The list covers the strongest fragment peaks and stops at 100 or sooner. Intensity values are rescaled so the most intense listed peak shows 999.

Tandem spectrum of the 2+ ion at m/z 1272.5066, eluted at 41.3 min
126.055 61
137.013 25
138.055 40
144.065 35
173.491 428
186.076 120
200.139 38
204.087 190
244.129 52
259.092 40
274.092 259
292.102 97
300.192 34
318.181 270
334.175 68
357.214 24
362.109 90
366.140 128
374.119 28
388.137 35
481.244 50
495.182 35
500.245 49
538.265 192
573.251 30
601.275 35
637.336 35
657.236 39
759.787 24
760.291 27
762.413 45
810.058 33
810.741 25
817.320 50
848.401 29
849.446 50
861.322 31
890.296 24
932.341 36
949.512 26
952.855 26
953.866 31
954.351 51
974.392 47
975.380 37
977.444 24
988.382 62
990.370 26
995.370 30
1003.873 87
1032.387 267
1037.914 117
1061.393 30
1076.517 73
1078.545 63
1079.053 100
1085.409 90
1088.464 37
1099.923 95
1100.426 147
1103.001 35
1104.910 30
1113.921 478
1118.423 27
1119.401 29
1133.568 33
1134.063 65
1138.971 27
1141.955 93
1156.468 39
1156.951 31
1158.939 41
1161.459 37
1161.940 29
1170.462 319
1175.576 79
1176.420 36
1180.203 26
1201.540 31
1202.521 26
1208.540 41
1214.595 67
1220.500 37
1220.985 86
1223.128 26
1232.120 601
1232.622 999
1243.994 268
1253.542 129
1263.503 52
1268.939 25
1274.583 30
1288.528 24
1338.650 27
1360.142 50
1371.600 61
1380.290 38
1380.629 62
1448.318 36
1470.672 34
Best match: (cam)-AVTEDDEDEDDDKEDEVGYIW (45%)
Fragment ions: 200.139 = a2 | 318.181 = y2 | 334.175 = internal-GYI | 374.119 = internal-EDE | 481.244 = y3 | 538.265 = y4 | 573.251 = b5 | 637.336 = y5 | 817.320 = b7 | 932.341 = b8 | 954.351 = b16^2 | 995.370 = b17-NH3^2 | 1003.873 = b17^2 | 1032.387 = b18^2 | 1061.393 = b9 | 1104.910 = b19-H2O^2 | 1113.921 = b19^2 | 1158.939 = y19^2 | 1161.459 = b20-H2O^2 | 1161.940 = b20-NH3^2 | 1170.462 = b20^2 | 1176.420 = b10 | 1263.503 = precursor-H2O^2

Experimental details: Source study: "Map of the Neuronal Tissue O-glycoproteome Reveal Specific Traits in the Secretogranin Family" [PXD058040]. Sample species: Homo sapiens. Conditions of this sample: strain: SH-SY5Y; material: conditioned culture medium (secretome); genotype: wild type; medium: serum-free RPMI. Protein digestion was performed with trypsin. Peptides were fragmented with HCD and the spectra were recorded on Orbitrap Fusion.